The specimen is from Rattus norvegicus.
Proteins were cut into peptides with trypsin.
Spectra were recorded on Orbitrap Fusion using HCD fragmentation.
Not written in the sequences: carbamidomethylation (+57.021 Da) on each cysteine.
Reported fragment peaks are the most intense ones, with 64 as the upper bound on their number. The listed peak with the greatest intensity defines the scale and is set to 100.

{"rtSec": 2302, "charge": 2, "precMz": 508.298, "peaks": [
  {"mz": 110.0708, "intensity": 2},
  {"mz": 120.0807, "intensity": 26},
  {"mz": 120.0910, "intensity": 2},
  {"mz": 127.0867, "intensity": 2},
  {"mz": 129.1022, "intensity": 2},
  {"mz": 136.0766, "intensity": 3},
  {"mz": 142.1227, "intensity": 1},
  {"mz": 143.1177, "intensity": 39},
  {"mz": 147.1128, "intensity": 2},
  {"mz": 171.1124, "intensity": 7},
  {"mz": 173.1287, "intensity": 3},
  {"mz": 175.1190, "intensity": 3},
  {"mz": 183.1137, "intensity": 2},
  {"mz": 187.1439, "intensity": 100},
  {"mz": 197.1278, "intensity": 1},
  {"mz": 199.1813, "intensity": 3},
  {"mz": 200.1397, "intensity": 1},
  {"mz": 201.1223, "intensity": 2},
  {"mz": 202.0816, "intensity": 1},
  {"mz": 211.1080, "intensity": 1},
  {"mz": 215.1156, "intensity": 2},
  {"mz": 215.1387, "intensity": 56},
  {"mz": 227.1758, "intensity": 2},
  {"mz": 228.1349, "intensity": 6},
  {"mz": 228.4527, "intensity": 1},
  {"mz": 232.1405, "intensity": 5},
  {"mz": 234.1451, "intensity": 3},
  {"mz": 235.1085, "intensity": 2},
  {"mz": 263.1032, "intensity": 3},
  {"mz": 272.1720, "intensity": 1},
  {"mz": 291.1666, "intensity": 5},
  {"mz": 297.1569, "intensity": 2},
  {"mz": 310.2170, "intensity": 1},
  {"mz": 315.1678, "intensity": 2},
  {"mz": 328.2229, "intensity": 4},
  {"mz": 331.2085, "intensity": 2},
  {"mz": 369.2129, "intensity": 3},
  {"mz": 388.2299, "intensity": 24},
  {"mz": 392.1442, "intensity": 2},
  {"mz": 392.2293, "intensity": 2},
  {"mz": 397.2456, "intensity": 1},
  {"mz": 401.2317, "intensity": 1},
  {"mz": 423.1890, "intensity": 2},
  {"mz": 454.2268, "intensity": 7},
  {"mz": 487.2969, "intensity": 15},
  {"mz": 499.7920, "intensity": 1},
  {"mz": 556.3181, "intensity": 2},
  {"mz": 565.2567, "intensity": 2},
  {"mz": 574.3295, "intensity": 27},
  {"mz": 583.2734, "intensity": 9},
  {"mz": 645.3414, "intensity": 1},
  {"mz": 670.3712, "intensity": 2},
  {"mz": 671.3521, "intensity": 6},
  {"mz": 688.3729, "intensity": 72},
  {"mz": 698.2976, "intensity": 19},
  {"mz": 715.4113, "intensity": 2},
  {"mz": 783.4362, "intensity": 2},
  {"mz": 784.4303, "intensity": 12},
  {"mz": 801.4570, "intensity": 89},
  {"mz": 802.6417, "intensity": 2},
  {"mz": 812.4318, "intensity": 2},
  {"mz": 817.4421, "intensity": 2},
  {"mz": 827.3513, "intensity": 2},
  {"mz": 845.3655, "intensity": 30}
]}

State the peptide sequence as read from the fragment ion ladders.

With m/z 508.298 and charge 2+, the precursor has a neutral mass of 1014.581 Da.

In the y series, reading runs from the C-terminus and begins at water plus a proton (19.018):
y1 175.1190: +156.1012 = R
y2 232.1405: +57.0215 = G
y3 331.2085: +99.0680 = V
y4 388.2299: +57.0214 = G
y5 487.2969: +99.0670 = V
y6 574.3295: +87.0326 = S
y7 688.3729: +114.0434 = N
y8 801.4570: +113.0841 = L/I
Last y ion to whole peptide (MH+): 214.13 = a gap consistent with L/I + T

Start at 1.007 (a proton) and follow the b series from the N-terminus:
b2 215.1387: +214.1314 = a gap consistent with L/I + T
b3 328.2229: +113.0842 = L/I

Partial sequence: {214.1314}LNSVGVGR. L = Leu or Ile.

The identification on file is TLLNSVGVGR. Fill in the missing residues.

TL accounts for the 214.1314 gap (calc. 214.132).
The peptide's calculated mass is 1014.582 Da.

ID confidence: near certain, 99%
Annotated peaks: 187.1439 a2 | 801.4570 y8 | 688.3729 y7 | 215.1387 b2 | 574.3295 y6 | 388.2299 y4 | 487.2969 y5 | 784.4303 y8-NH3 | 671.3521 y7-NH3 | 228.1349 int. LN | 232.1405 y2 | 328.2229 b3 | 175.1190 y1 | 199.1813 int. LL-CO | 331.2085 y3 | 392.2293 y8-H2O++ | 556.3181 y6-H2O | 227.1758 int. LL | 215.1156 y2-NH3 | 297.1569 int. LNS-H2O | 315.1678 int. LNS | 200.1397 int. LN-CO | 401.2317 y8++ | 202.0816 int. NS | 197.1278 b2-H2O